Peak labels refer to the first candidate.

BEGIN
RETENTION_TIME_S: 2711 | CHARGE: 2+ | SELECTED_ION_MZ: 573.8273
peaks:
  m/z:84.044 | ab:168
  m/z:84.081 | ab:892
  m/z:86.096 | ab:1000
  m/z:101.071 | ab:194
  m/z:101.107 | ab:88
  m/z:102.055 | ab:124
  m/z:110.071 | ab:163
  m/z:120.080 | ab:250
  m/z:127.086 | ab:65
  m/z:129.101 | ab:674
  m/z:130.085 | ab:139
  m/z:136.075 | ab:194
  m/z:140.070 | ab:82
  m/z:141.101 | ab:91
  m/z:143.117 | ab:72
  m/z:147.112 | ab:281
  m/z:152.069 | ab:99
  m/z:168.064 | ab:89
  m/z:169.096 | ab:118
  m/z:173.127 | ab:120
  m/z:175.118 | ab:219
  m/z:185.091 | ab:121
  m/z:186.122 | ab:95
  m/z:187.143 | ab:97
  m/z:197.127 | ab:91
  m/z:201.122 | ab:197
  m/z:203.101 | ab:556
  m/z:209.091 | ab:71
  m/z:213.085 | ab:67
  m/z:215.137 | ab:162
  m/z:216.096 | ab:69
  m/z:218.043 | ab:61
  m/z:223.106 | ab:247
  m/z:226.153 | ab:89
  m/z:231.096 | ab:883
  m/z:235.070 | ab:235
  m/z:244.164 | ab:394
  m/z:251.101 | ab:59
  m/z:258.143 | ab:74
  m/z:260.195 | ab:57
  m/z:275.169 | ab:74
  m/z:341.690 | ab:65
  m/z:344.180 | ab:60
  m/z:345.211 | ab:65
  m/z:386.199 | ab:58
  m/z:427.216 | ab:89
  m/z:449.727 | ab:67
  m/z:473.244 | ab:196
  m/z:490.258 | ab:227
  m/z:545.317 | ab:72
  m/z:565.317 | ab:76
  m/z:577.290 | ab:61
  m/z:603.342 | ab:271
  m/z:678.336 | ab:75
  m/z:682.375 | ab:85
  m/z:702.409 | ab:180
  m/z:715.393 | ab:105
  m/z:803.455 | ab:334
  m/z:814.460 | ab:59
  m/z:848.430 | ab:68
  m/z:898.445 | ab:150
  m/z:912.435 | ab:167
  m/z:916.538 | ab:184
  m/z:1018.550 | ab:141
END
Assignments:
84.04  immonium E-H2O
84.08  immonium K-NH3
86.10  immonium L/I
101.07  immonium Q
101.11  a1
102.06  immonium E
120.08  immonium F
129.10  y1-H2O
130.09  y1-NH3
147.11  y1
169.10  b2-NH3
186.12  b2
226.15  y2-H2O
244.16  y2
345.21  y3
565.32  precursor-NH3^2
715.39  y6
814.46  y7
1018.55  y9
Suggested sequence: KGFVEIQTPK
How sure: 99%
Modifications: none; Chemical formula: C53H87N13O15; Share of listed intensity explained: 42%; Backbone bonds with an ion: 7 of 9; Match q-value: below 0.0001; Protein match: Aspartate--tRNA ligase, cytoplasmic (DARS1, A0A671XKG4); Location: 243-252; Organism: Sparus aurata; Observed mass: 1145.640 Da; Residues whose order the peaks leave open: E5-Q7

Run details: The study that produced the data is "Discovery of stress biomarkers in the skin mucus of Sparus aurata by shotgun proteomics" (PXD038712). The sample was sourced from Sparus aurata. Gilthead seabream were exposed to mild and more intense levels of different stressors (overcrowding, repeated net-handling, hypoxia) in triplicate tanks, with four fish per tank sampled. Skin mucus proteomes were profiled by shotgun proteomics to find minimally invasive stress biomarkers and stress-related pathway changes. Conditions of this sample: material: skin mucus; treatment: hypoxia. Proteins were cut into peptides with trypsin. Instrument of acquisition: Q Exactive.